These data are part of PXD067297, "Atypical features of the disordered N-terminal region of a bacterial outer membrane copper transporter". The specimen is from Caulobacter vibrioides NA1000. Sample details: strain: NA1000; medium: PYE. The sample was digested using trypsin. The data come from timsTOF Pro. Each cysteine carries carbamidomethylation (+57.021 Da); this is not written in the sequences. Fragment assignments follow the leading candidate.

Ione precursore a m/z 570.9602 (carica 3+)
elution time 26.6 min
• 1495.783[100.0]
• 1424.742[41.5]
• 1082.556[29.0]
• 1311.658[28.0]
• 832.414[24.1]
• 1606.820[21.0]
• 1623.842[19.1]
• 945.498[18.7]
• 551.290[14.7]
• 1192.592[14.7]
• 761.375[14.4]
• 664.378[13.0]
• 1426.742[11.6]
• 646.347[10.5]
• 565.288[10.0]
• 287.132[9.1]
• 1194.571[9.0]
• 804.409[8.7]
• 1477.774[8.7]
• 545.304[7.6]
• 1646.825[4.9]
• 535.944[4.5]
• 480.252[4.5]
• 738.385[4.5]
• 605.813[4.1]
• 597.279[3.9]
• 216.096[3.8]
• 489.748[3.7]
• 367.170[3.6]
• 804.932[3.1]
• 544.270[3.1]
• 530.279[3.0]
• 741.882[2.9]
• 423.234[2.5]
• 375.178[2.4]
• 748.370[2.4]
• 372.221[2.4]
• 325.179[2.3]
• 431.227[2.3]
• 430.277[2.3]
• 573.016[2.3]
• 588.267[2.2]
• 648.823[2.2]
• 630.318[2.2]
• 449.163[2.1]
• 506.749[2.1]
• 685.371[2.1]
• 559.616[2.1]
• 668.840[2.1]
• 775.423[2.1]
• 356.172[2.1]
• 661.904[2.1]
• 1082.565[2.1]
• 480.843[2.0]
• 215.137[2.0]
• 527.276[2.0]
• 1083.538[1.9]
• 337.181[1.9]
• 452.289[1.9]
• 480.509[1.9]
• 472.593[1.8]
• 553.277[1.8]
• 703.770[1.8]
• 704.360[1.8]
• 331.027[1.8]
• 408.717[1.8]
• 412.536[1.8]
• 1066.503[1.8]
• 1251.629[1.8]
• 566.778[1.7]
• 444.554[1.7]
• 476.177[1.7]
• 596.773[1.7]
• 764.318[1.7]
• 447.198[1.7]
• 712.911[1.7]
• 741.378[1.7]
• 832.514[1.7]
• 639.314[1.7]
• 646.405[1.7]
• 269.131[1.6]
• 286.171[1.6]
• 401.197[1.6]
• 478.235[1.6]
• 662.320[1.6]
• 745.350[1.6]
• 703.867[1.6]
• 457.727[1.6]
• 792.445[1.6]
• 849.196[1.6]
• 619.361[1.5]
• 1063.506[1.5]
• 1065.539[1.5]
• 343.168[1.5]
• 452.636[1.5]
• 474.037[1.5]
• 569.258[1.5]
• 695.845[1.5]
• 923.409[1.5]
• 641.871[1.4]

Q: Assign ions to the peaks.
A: 1495.783 y14; 1424.742 y13; 1082.556 y10; 1311.658 y12; 832.414 y8; 1606.820 y15-NH3; 1623.842 y15; 945.498 y9; 1192.592 y11-H2O; 761.375 y7; 646.347 y6; 565.288 p-NH3³⁺; 287.132 b3; 1477.774 y14-H2O; 545.304 y5; 480.252 int. ITQH; 605.813 y11²⁺; 216.096 b2; 367.170 int. TQH; 375.178 b7-NH3²⁺; 748.370 b7-H2O; 431.227 b8-H2O²⁺; 430.277 y4; 215.137 int. IT; 704.360 y13-NH3²⁺; 703.867 y13-H2O²⁺; 1065.539 b10

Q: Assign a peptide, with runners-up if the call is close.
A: {"SQAITQHLADTDALAR": "very high, 99%"}

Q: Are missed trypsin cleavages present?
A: The peptide contains none.

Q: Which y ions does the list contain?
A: y4, y5, y6, y7, y8, y9, y10, y11, y12, y13, y14 and y15.

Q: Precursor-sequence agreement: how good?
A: Expected m/z 570.9638; deviation -6.4 ppm.